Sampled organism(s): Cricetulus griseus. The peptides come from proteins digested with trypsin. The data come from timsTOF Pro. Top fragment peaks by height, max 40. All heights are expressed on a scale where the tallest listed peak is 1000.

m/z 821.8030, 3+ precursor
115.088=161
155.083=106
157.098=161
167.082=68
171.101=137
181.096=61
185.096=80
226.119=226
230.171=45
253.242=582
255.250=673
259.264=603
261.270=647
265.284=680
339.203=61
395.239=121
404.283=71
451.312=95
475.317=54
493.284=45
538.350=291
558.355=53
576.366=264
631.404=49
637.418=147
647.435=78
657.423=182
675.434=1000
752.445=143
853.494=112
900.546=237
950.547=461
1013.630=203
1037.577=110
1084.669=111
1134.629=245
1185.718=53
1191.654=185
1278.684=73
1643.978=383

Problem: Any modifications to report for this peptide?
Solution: Yes. Reportable: a TMTpro tag on the N-terminus and a TMTpro tag on K19.

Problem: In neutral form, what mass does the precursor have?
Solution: Neutral mass = 3 × (m/z − 1.00728) = 2462.387 Da.

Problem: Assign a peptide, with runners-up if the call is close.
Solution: [+304.2071]-VATVPQLATSGPSPTDVSK[+304.2071]
Assignment confidence: 99%

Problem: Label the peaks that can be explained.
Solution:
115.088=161 ?
155.083=106 internal GP
157.098=161 ?
167.082=68 ?
171.101=137 ?
181.096=61 ?
185.096=80 ?
226.119=226 internal PQ
230.171=45 ?
253.242=582 ?
255.250=673 ?
259.264=603 ?
261.270=647 ?
265.284=680 ?
339.203=61 internal PQL
395.239=121 ?
404.283=71 b(1)
451.312=95 ?
475.317=54 b(2)
493.284=45 ?
538.350=291 y(2)
558.355=53 b(3)-H2O
576.366=264 b(3)
631.404=49 ?
637.418=147 y(3)
647.435=78 a(4)
657.423=182 b(4)-H2O
675.434=1000 b(4)
752.445=143 y(4)
853.494=112 y(5)
900.546=237 b(6)
950.547=461 y(6)
1013.630=203 b(7)
1037.577=110 y(7)
1084.669=111 b(8)
1134.629=245 y(8)
1185.718=53 b(9)
1191.654=185 y(9)
1278.684=73 y(10)
1643.978=383 ?

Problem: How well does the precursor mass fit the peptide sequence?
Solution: The deviation from the calculated m/z of 821.8032 is -0.2 ppm.

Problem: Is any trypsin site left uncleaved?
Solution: No missed sites.

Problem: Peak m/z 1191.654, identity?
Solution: m/z 1191.654 = y(9); the last 9 residues (GPSPTDVSK), charge 1+.